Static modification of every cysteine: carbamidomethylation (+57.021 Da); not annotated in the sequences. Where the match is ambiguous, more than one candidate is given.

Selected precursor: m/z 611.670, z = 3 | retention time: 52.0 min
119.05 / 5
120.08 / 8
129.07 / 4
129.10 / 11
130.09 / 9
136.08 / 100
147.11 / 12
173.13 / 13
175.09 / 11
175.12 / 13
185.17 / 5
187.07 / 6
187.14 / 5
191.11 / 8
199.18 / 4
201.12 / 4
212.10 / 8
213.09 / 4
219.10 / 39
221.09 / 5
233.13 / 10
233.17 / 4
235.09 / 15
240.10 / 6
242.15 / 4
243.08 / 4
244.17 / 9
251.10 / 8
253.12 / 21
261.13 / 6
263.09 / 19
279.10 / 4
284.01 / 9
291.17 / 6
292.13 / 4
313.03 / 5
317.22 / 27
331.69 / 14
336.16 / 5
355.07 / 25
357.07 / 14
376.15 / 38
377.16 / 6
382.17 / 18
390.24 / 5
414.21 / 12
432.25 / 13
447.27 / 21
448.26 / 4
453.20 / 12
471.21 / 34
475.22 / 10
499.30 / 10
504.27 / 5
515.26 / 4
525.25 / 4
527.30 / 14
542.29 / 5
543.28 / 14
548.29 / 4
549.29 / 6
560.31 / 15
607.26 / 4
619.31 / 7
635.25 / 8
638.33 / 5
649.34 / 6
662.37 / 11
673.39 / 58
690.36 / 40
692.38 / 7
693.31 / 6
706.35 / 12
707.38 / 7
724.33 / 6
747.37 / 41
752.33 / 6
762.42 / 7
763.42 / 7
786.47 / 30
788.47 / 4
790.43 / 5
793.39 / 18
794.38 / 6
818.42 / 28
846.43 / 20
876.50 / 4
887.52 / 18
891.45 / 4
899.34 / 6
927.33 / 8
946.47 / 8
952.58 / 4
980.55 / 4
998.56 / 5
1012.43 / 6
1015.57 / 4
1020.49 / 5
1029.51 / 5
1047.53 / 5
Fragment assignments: {"y1 +K": 147.11, "y3 +GL": 317.22, "y4 +D": 432.25, "y5 +Q": 560.31, "y6 +L": 673.39, "y7 +L": 786.47, "y8 +T": 887.52, "y9 +Q": 1015.57, "b3 +EQR": 414.21, "b4 +L": 527.30, "b5 +Y": 690.36, "b6 +Q": 818.42, "b7 +Q": 946.47, "b8 +T": 1047.53, "y1-H2O": 129.10, "y1-NH3": 130.09, "y5-H2O": 542.29, "y5-NH3": 543.28, "y9-NH3": 998.56, "b2-H2O": 240.10, "b8-H2O": 1029.51, "b8-H2O++": 515.26, "a4": 499.30, "a5": 662.37, "a6": 790.43, "imm Y": 136.08}
First choice: EQRLYQQTLLQDGLK - confident, 99%
Formula: C80H133N23O26; Monoisotopic mass: 1831.9792 Da; Observed mass: 1831.988 Da

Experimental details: This sample is of Homo sapiens origin. Fragmentation = HCD.